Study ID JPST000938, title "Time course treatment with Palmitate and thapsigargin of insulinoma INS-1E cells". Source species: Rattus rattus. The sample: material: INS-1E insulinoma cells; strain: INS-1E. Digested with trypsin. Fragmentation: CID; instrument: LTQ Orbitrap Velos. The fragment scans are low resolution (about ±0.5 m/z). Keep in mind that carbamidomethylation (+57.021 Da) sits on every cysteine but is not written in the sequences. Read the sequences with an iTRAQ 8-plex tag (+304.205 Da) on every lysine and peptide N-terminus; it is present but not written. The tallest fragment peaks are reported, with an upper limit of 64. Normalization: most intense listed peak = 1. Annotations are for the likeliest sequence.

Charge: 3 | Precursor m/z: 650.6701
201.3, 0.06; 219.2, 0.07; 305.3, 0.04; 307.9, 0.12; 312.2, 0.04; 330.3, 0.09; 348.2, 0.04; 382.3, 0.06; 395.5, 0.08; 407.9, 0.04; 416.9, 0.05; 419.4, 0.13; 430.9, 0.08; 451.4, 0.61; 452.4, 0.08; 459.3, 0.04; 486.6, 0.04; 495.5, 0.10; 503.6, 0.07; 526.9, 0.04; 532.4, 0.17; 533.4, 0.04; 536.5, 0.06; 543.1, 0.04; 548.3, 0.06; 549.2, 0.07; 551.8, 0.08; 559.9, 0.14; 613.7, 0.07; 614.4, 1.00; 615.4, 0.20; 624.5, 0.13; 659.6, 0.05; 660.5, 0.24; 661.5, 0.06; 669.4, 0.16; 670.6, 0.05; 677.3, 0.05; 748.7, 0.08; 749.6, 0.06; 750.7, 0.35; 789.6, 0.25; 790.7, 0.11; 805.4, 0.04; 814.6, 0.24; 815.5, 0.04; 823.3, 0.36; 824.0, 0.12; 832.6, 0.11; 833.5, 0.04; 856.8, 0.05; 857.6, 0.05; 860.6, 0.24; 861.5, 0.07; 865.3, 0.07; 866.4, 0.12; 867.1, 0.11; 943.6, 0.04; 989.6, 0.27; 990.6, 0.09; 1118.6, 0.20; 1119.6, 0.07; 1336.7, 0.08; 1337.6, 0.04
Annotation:
| m/z | ion |
|---|---|
| 451.4 | y1+ +K |
| 614.4 | y2+ +Y |
| 307.9 | y2++ |
| 832.6 | y3+ +W(+31.99) |
| 416.9 | y3++ |
| 419.4 | b1+ +N |
| 532.4 | b2+ +L |
| 660.5 | b3+ +Q |
| 789.6 | b4+ +E |
| 860.6 | b5+ +A |
| 430.9 | b5++ |
| 989.6 | b6+ +E |
| 495.5 | b6++ |
| 1118.6 | b7+ +E |
| 559.9 | b7++ |
| 1336.7 | b8+ +W(+31.99) |
| 750.7 | b9++ +Y |
| 814.6 | y3-H2O+ |
| 943.6 | y4-H2O+ |
| 452.4 | y1+ iso1 |
| 533.4 | b2+ iso1 |
| 615.4 | y2+ iso1 |
| 661.5 | b3+ iso1 |
| 790.7 | b4+ iso1 |
| 833.5 | y3+ iso1 |
| 861.5 | b5+ iso1 |
| 990.6 | b6+ iso1 |
| 1119.6 | b7+ iso1 |
| 1337.6 | b8+ iso1 |
Rank 1: NLQEAEEW(+31.99)YK
Confidence: highly likely
Molecular formula: C73[13C]14H132N20[15N]2O28
Cleavages seen: 9 of 9
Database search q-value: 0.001